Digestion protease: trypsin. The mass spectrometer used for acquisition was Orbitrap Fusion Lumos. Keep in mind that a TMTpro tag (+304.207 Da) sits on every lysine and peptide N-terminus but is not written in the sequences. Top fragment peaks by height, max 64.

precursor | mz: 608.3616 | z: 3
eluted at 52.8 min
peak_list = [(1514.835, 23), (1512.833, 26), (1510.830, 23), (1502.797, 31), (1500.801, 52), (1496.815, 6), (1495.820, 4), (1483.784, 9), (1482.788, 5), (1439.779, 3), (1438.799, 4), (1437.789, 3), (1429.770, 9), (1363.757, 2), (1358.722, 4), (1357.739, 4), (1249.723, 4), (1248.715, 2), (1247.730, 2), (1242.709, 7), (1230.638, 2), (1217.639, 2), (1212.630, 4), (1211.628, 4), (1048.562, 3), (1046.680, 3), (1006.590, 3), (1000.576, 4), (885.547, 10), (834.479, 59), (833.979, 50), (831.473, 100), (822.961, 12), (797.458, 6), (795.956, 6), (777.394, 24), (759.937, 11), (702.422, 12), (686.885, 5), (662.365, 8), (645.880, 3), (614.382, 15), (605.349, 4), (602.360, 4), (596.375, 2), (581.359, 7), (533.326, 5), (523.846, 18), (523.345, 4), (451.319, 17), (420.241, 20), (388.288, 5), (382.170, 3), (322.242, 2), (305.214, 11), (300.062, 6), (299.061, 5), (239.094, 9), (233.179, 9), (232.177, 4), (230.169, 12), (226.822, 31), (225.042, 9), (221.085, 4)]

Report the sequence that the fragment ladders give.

The 3+ precursor at m/z 608.3616 corresponds to a neutral mass of 1822.063 Da.

y ladder, read from the C-terminal end, beginning with water plus a proton (19.018):
y1 451.319: +432.301 = K(+304.21)
y2 614.382: +163.063 = Y
y3 1046.680: +432.298 = K(+304.21)
The last y ion falls 776.39 short of MH+, which corresponds to unidentified residues

Start at 1.007 (a proton) and follow the b series from the N-terminus:
b1 420.241: +419.234 = D with the terminal +304.21
b2 533.326: +113.085 = L/I
b3 662.365: +129.039 = E
b4 777.394: +115.029 = D
The gap from the last b ion to the whole peptide (MH+, less water) is 1027.67, which corresponds to unidentified residues

We match the spectrum to DLEDKYK, calculated mass 1822.066 Da. These steps cannot tell L from I.

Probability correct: 99%
Marked peaks: y1 +K at 451.319, y2 +Y at 614.382, y3 +K at 1046.680, y3²⁺ at 523.846, y4²⁺ +D at 581.359, y5²⁺ +E at 645.880, y6²⁺ +L at 702.422, b1 +D at 420.241, b2 +L at 533.326, b3 +E at 662.365, b4 +D at 777.394, b5²⁺ +K at 605.349, b6²⁺ +Y at 686.885, y2-H2O at 596.375, prec-H2O³⁺ at 602.360, intact tag at 305.214